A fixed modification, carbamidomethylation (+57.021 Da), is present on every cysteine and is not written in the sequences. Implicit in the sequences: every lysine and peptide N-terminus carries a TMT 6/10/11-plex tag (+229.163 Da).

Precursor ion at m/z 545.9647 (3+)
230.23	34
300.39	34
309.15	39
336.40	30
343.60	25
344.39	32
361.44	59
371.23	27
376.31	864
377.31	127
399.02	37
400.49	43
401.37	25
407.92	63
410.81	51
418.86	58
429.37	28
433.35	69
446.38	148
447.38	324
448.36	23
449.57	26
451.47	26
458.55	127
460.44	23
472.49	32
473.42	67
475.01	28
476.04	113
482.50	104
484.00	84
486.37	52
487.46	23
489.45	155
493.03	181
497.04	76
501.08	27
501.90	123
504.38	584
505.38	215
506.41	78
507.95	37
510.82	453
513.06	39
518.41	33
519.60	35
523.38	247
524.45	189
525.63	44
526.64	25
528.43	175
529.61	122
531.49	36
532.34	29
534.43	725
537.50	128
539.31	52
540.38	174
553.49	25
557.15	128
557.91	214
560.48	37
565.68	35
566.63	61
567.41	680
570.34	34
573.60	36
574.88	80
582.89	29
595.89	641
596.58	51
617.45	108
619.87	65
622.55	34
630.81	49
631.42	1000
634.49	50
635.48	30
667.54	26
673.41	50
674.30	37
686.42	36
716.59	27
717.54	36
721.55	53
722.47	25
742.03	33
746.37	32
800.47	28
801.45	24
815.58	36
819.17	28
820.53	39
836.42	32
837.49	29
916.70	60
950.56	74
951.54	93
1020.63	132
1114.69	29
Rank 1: GGESIYGGYFK (0.90)
Modified residues: only the fixed ones
Calculated mass: 1634.8710 Da
Mass error: +0.8 ppm
Bond coverage: 6 of 10
Protein: NK-tumor recognition protein (NKTR, P30414)
Position in protein: 85-95
Taxon: Homo sapiens
Neutral mass: 1634.872 Da
Order not fixed by the main ion series: G1-I5
Peak annotations:
376.31	y1
377.31	y1 iso1
447.38	b7(2+)
476.04	b8(2+)
482.50	y6(2+)
523.38	y2
540.38	precursor-H2O(3+)
557.15	b9(2+)
673.41	b5
686.42	y3
800.47	y5
836.42	b6
950.56	b8

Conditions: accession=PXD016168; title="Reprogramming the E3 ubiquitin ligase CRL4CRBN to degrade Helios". Organism(s): Homo sapiens. Experimental condition: run type: fraction series; strain: Jurkat; material: cells; health: T-cell acute lymphoblastic leukemia cell line; time: 4 hours; tmt channels: vehicle (DMSO) x3, ALV1 1 µM, ALV2 1 µM; fraction: 17. Digestion protease: trypsin. Acquisition: CID on Orbitrap Fusion Lumos. Fragment m/z values are accurate only to about 0.5.